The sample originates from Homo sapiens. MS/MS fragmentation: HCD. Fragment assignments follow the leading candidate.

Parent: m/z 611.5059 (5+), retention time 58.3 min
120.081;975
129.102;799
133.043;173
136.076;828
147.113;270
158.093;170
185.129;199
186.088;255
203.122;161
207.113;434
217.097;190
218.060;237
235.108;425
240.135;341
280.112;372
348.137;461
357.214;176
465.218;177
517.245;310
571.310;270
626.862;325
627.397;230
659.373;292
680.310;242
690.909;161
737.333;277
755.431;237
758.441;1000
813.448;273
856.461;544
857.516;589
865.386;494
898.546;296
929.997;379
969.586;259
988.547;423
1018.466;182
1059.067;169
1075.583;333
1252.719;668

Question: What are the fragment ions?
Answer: 147.113 y1 +K | 627.397 y5 | 898.546 y8 +GTL | 969.586 y9 +A | 1252.719 y11 +PW | 626.862 y11++ | 690.909 y12++ +K | 755.431 y13++ +E | 856.461 y15++ +SD | 571.310 y15+++ | 929.997 y16++ +F | 357.214 b3 +KEV | 517.245 b4 +C(cam) | 680.310 b5 +Y | 737.333 b6 +G | 865.386 b7 +Q | 129.102 y1-H2O | 240.135 b2-H2O | 1018.466 b9-NH3 | 158.093 internal GQ-CO | 186.088 internal GQ | 207.113 internal FS-CO | 217.097 internal FS-H2O | 218.060 internal GC(cam) | 235.108 internal FS | 120.081 Imm-F | 133.043 Imm-C(cam) | 136.076 Imm-Y

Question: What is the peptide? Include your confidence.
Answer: KEVC(cam)YGQLGC(cam)FSDEKPWAGTLQRPVK
Est. probability: 0.99